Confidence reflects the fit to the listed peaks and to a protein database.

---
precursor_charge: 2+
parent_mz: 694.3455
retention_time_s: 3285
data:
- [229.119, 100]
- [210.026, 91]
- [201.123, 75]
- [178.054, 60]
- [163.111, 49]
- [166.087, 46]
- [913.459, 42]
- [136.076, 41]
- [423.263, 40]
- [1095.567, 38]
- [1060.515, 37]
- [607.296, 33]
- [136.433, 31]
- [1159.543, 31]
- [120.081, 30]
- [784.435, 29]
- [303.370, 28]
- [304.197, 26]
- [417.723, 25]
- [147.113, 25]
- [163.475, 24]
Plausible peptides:
1. VEVM[Oxidation]EFVDYLK (0.99)
Modifications: oxidation on M4; Theoretical neutral mass: 1386.6741 Da; Matched intensity: 47%; Residues the ladder does not order: V1-E2, F6-D8, Y9-L10
Peak labels: 147.113 y1 +K, 423.263 y3 +YL, 784.435 y6 +FVD, 913.459 y7 +E, 1060.515 y8 +M[Oxidation], 229.119 b2 +VE, 201.123 a2, 120.081 immonium F, 136.076 immonium Y

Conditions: Proteolytic enzyme: trypsin. Instrument: Q Exactive, HCD.